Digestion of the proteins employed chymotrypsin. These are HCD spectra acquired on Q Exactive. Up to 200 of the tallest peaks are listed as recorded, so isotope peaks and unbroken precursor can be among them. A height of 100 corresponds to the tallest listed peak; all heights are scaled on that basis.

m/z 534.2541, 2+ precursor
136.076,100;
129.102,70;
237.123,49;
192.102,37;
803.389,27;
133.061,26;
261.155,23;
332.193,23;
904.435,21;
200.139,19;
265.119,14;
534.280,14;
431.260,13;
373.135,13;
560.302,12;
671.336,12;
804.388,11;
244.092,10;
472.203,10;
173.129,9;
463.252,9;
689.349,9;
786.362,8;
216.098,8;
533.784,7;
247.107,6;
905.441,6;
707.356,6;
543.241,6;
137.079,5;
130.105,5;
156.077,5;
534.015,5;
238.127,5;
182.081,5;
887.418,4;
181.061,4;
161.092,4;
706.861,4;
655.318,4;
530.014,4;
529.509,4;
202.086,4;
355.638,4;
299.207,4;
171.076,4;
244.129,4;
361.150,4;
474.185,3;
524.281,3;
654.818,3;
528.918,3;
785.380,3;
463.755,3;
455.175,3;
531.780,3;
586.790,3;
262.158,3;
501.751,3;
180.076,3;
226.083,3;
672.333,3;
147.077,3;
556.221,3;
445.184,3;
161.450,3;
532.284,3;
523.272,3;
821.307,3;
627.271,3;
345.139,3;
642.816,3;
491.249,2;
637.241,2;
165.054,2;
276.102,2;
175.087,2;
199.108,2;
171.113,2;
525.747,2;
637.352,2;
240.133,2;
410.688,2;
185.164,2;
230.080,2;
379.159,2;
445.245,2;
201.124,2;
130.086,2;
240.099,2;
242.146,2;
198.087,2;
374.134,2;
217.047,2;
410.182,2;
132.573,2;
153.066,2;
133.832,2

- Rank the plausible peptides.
  - YTNEEVAKN (0.99)

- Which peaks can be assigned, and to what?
  133.061 is y1; 136.076 is imm(Y); 137.079 is imm(Y) isotope; 171.113 is int. VA; 198.087 is int. TN-H2O; 200.139 is int. AK; 216.098 is int. TN; 226.083 is int. NE-H2O; 237.123 is a2; 238.127 is a2 isotope; 244.092 is int. NE; 244.129 is y2-NH3; 247.107 is b2-H2O; 261.155 is y2; 262.158 is y2 isotope; 265.119 is b2; 299.207 is int. VAK; 332.193 is y3; 345.139 is int. TNE; 361.150 is b3-H2O; 373.135 is int. NEE; 379.159 is b3; 431.260 is y4; 472.203 is int. NEEV; 474.185 is int. TNEE; 525.747 is precursor-NH3²⁺; 560.302 is y5; 637.241 is b5; 671.336 is y6-H2O; 689.349 is y6; 785.380 is y7-H2O; 786.362 is y7-NH3; 803.389 is y7; 804.388 is y7 isotope; 887.418 is y8-NH3; 904.435 is y8; 905.441 is y8 isotope

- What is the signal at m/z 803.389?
  The peak at m/z 803.389 belongs to y7, i.e. the last 7 residues (NEEVAKN), charge 1+.

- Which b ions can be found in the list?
  b2, b3 and b5.

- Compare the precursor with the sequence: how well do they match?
  The expected m/z is 534.2538, making the error +0.5 ppm.

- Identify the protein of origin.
  Matrin-3 (MATR3, P43243), residues 810 to 818.